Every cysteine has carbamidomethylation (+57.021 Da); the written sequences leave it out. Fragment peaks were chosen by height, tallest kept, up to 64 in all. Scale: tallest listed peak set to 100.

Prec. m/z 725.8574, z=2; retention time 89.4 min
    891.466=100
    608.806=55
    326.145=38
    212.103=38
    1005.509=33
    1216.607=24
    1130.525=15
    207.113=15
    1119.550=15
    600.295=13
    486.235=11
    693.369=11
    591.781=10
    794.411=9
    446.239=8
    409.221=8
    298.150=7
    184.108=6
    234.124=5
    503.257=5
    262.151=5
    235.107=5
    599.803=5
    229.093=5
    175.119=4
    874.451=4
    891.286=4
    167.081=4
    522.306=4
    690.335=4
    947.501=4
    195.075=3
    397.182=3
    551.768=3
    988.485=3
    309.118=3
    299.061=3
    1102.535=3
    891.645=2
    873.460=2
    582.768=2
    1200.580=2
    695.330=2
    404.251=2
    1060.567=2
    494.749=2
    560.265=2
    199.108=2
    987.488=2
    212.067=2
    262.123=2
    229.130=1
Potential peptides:
#1 AYPNNPTGNLFSR (prob. 0.99)
Mods: none; Elemental formula: C64H95N19O20; Theoretical neutral mass: 1449.7001 Da; Explained intensity: 82%; Backbone bonds with an ion: 11 of 12; Organism: Aquifex aeolicus; Precursor neutral mass: 1449.700 Da; Peptide ends: one end was not made by the enzyme
Explained peaks:
y1 175.119
internal PN-CO 184.108
internal PT 199.108
a2 207.113
internal PN 212.103
internal NN 229.093
b2 235.107
y2 262.151
internal PNN 326.145
y3 409.221
y8²⁺ 446.239
y9-NH3²⁺ 494.749
y9²⁺ 503.257
y4 522.306
y10-NH3²⁺ 551.768
y11-H2O²⁺ 599.803
y11-NH3²⁺ 600.295
y11²⁺ 608.806
y12²⁺ 690.335
y6 693.369
y7 794.411
y8-H2O 873.460
y8-NH3 874.451
y8 891.466
y9-H2O 987.488
y9-NH3 988.485
y9 1005.509
y10-NH3 1102.535
y10 1119.550
y11 1216.607

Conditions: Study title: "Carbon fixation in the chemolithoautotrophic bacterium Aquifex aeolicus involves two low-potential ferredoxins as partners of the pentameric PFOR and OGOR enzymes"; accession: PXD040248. Species of origin: Aquifex aeolicus. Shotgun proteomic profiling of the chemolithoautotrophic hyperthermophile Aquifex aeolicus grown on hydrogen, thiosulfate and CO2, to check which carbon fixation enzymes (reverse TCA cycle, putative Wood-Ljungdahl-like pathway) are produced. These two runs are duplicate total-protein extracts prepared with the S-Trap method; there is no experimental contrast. Recorded for this sample: strain: VF5; material: cells; medium: SME mineral medium with H2/CO2 and thiosulfate; time: late exponential phase; extract: soluble fraction. Proteins were cut into peptides with trypsin. Acquired on Q Exactive with HCD.